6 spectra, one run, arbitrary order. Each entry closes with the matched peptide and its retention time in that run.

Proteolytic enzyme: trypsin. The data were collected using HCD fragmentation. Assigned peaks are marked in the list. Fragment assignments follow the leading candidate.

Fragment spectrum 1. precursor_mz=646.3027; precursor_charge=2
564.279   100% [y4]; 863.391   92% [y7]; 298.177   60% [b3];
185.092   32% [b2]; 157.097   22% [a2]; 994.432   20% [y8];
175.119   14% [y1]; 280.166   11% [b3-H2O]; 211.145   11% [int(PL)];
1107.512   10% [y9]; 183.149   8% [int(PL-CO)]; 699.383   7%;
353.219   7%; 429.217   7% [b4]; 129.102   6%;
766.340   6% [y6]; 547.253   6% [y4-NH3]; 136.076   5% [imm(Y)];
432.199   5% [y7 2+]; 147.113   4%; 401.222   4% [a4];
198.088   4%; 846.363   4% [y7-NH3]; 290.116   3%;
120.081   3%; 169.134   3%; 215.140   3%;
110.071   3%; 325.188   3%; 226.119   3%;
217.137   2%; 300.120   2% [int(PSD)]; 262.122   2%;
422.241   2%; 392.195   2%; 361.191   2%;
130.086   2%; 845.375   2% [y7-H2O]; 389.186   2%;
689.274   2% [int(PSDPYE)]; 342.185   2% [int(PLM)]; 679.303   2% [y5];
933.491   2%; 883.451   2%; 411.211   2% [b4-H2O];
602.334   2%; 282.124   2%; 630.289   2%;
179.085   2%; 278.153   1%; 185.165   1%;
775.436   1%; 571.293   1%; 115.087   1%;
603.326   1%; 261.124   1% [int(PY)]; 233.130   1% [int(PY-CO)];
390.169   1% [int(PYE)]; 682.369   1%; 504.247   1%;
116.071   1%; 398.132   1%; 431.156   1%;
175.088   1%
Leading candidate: SPLMPSDPYER
Probability correct: 0.99
RT (min): 34.8

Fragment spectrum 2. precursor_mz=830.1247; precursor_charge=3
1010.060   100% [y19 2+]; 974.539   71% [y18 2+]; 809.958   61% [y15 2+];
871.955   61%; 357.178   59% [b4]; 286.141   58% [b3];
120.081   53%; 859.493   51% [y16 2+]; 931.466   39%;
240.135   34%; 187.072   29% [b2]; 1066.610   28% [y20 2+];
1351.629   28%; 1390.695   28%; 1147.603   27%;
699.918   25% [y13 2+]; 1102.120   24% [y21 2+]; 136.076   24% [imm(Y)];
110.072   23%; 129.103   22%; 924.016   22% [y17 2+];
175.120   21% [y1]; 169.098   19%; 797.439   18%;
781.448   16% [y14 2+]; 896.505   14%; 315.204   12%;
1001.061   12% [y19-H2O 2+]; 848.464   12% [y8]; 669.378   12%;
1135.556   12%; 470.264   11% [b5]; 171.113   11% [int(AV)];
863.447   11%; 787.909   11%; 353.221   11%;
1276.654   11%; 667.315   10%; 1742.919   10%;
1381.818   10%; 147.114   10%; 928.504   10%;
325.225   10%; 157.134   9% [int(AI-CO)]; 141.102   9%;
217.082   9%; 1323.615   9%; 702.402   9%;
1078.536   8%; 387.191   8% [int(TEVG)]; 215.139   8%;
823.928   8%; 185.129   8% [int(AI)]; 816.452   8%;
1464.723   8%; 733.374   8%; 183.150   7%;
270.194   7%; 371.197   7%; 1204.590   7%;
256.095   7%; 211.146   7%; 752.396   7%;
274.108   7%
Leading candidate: DAVAIATEVGYPVVVRPSYVLGGR
Probability correct: 0.99
RT (min): 60.7

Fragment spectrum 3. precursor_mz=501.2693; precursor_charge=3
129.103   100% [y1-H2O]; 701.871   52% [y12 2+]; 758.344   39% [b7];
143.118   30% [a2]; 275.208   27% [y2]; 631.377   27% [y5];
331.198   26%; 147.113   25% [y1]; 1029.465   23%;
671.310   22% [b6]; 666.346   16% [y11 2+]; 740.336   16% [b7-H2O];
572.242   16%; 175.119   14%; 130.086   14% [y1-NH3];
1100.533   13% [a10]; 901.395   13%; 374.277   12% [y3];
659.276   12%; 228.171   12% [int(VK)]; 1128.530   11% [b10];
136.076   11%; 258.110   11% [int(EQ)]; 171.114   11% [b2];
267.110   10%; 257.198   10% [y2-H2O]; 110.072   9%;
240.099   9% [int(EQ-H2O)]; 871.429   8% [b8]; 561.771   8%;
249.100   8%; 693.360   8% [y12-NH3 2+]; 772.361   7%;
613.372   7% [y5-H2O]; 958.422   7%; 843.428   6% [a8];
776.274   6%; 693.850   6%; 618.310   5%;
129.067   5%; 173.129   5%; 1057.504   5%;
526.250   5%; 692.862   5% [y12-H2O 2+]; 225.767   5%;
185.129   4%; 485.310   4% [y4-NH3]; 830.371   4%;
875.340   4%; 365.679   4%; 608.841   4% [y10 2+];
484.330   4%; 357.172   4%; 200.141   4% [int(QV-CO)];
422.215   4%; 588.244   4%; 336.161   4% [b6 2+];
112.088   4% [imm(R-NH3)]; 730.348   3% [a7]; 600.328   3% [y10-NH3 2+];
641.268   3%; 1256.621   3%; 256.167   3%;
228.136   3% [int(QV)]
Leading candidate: VADRNDSIEQVKK
Probability correct: 0.99
RT (min): 11.7

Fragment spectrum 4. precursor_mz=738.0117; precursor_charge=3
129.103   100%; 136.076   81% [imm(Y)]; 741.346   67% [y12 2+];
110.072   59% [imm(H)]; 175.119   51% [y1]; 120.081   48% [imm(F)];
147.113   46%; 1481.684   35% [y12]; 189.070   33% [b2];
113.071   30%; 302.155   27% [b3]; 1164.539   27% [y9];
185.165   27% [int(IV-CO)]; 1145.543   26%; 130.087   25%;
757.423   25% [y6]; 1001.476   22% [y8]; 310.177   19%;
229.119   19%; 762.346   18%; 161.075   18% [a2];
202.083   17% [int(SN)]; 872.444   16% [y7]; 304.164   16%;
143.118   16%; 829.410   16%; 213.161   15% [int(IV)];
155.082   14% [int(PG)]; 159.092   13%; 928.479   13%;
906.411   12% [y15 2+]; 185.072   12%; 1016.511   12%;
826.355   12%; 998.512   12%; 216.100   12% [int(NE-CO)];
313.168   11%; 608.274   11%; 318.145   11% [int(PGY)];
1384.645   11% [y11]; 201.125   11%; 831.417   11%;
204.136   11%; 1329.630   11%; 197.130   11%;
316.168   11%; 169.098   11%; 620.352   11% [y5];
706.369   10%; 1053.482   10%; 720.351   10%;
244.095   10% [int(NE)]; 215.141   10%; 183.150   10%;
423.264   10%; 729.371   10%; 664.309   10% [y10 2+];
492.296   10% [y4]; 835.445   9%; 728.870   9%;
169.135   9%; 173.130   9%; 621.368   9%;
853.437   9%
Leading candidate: GMIVSNEPGYYEDHQFGIR
Probability correct: 0.99
RT (min): 42.2

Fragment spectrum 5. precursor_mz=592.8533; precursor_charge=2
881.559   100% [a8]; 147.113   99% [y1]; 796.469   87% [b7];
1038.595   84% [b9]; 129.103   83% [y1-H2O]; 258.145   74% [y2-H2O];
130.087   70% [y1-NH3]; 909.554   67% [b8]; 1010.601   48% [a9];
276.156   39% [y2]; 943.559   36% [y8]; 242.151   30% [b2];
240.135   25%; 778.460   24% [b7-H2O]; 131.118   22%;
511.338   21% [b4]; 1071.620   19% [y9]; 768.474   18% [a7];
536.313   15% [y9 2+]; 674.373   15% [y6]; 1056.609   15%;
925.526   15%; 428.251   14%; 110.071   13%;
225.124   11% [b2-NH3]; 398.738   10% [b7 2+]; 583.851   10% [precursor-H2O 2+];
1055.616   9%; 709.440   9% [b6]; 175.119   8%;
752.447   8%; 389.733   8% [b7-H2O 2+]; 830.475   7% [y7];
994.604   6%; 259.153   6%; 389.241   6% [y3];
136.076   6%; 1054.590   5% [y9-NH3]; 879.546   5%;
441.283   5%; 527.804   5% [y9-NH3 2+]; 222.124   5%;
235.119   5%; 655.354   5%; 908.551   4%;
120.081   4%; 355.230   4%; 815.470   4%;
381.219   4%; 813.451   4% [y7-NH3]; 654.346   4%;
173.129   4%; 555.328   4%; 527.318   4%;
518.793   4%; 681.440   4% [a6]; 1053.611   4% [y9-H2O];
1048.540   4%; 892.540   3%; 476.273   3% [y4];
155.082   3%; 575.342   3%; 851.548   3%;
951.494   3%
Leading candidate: IQLRPTSIEK
Probability correct: 0.99
RT (min): 23.0

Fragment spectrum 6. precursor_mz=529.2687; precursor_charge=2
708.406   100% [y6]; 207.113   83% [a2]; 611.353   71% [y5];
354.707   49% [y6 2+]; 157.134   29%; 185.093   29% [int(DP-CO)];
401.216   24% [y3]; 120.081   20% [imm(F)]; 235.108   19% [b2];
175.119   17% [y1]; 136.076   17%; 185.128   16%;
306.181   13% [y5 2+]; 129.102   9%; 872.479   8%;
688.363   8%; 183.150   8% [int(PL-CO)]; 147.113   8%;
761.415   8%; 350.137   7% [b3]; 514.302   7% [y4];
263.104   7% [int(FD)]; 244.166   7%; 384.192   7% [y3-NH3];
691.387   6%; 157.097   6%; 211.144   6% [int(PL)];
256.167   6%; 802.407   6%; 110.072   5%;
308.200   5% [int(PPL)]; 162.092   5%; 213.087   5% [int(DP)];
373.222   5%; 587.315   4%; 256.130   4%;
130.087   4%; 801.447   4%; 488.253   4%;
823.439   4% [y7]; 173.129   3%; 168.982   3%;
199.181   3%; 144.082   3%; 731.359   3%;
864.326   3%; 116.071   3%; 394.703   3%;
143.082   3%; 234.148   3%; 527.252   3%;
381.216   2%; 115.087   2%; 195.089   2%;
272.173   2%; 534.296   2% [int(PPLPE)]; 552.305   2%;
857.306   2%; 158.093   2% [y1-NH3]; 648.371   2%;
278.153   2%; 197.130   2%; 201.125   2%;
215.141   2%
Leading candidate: SFDPPLPER
Probability correct: 0.99
Likely co-fragmented peptide: AIALTVDTPR, charge 2, m/z 528.80; its peaks: b2 185.128, b3 256.167, y2 272.173, y3 373.222, y5 587.315, y6 688.363, y7 801.447
RT (min): 35.9